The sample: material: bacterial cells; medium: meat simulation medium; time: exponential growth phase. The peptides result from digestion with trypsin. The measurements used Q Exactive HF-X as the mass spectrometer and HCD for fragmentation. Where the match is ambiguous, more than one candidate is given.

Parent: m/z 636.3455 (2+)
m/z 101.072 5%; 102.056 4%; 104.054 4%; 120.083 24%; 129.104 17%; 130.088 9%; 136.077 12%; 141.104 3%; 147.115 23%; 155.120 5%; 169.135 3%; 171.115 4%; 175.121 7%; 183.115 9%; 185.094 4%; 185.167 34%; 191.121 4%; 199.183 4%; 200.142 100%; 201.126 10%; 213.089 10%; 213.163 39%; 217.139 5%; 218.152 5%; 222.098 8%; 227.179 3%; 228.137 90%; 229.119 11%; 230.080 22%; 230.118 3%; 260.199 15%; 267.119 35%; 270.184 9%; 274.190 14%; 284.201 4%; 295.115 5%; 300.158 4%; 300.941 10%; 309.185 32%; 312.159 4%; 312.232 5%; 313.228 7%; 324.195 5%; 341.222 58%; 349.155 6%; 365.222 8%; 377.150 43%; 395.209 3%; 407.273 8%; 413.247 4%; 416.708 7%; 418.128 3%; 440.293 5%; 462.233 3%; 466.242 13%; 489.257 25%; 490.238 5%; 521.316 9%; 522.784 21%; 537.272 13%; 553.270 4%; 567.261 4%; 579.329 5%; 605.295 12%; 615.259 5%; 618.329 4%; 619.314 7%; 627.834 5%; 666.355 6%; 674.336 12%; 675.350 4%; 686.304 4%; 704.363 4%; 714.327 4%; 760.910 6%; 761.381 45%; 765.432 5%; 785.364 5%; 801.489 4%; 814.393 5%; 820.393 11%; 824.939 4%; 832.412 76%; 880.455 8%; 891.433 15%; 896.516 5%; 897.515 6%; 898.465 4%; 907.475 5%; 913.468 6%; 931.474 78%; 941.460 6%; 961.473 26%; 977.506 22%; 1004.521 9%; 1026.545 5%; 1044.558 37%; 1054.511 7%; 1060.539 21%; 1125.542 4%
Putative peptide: NLIVASHGDFAK
How sure: high, 99%
PTMs: none | Intensity explained: 54% | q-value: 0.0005 | Neutral mass: 1270.676 Da | Peptide ends: one end was not made by the enzyme | Residues whose order the peaks leave open: A5-S6, G8-D9
Peaks accounted for: Imm-F 120.083, y1-H2O 129.104, y1-NH3 130.088, y1 147.115, VA internal 171.115, IV-CO internal 185.167, LI-CO internal 199.183, a2 200.142, y2-NH3 201.126, IV internal 213.163, y2 218.152, LI internal 227.179, b2 228.137, IVA internal 284.201, a3 313.228, b3-NH3 324.195, b3 341.222, y3 365.222, VASH internal 395.209, y8^2 416.708, b4 440.293, y9^2 466.242, y10^2 522.784, y5 537.272, y11^2 579.329, precursor-NH3^2 627.834, y6 674.336, y8-H2O 814.393, y8 832.412, b9 907.475, y9-H2O 913.468, y9 931.474, y10-H2O 1026.545, y10 1044.558